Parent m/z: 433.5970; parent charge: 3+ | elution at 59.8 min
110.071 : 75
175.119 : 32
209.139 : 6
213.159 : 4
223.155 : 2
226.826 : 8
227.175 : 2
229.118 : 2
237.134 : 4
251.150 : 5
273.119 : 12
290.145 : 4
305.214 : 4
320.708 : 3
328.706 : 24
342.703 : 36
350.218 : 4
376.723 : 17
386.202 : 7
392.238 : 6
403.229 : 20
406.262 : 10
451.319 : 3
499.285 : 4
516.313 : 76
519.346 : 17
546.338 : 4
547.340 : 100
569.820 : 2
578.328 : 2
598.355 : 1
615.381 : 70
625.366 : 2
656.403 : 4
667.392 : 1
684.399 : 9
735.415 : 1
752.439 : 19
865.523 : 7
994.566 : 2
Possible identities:
  [TMTpro]-EIHVLLDR, 75%
  [TMTpro]-EIHVILDR, 25%
These differ only by I and L, which have the same mass.
Precursor neutral mass: 1297.769 Da
Identified fragments (first sequence): 547.340 (b(2)) | 516.313 (y(4)) | 110.071 (H immonium) | 615.381 (y(5)) | 342.703 (b(3)++) | 175.119 (y(1)) | 403.229 (y(3)) | 752.439 (y(6)) | 376.723 (y(6)++) | 519.346 (a(2)) | 273.119 (y(2)-NH3) | 406.262 (a(1)) | 684.399 (b(3)) | 386.202 (y(3)-NH3) | 865.523 (y(7)) | 392.238 (b(4)++) | 209.139 (internal HV-CO) | 251.150 (internal IH) | 213.159 (internal VL) | 237.134 (internal HV) | 290.145 (y(2)) | 499.285 (y(4)-NH3) | 305.214 (intact tag) | 656.403 (a(3)) | 350.218 (internal IHV) | 223.155 (internal IH-CO) | 227.175 (internal LL) | 229.118 (internal LD) | 598.355 (y(5)-NH3) | 735.415 (y(6)-NH3)

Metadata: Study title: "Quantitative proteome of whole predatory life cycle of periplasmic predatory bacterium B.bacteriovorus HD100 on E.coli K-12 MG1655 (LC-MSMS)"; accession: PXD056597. The origin of the sample is Bdellovibrio bacteriovorus HD100. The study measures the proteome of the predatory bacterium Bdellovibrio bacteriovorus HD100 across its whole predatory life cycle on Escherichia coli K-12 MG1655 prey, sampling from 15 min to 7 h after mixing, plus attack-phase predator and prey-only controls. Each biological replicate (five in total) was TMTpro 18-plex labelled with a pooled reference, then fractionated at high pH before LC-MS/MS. Conditions of this sample: strain: HD100 and K-12 MG1655; material: cell pellet; genotype: wild type; medium: Ca/HEPES buffer. The protease here was trypsin. Note that the instrument was Orbitrap Fusion Lumos.